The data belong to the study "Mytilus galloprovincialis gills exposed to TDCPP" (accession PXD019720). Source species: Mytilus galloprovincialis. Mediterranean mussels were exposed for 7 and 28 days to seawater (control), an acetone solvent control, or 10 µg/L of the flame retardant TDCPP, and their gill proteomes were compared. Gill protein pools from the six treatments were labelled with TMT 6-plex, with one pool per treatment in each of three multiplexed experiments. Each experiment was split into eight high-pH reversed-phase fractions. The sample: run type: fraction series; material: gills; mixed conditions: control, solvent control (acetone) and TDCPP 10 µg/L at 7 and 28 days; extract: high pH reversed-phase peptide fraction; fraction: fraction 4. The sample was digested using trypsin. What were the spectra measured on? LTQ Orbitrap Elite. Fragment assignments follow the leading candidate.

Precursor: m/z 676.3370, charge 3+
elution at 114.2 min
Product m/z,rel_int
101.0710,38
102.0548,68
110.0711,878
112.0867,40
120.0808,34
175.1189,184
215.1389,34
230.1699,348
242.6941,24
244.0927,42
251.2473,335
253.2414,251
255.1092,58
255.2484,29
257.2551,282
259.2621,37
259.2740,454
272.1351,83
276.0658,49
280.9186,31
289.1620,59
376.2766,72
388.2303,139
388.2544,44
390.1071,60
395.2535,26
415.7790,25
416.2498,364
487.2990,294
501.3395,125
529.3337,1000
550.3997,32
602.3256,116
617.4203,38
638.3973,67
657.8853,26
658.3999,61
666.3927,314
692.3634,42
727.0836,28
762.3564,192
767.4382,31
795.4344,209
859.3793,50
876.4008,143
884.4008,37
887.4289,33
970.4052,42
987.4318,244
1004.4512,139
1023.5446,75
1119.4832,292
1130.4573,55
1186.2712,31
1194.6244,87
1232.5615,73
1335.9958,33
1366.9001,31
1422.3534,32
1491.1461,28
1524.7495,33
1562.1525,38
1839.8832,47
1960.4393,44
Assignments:
101.0710,imm(Q)
102.0548,imm(E)
110.0711,imm(H)
112.0867,imm(R-NH3)
175.1189,y1
230.1699,tag ion
244.0927,internal DQ
272.1351,y2-NH3
276.0658,internal C(+57.02)D
289.1620,y2
388.2303,y3
388.2544,a1
390.1071,internal NC(+57.02)D
416.2498,b1
487.2990,y4
501.3395,a2
529.3337,b2
602.3256,y5
638.3973,a3
666.3927,b3
762.3564,y6
767.4382,a4
795.4344,b4
859.3793,y7-NH3
876.4008,y7
987.4318,y8-NH3
1004.4512,y8
1023.5446,b6
1119.4832,y9
1232.5615,y10
Peptide: (+229.16)-WLHEIDQNC(+57.02)DVVNR
Probability correct: 0.99
Mass error: -0.1 ppm; Bonds covered: 13 of 13; Protein's organism: Mytilus galloprovincialis; Precursor neutral mass: 2025.989 Da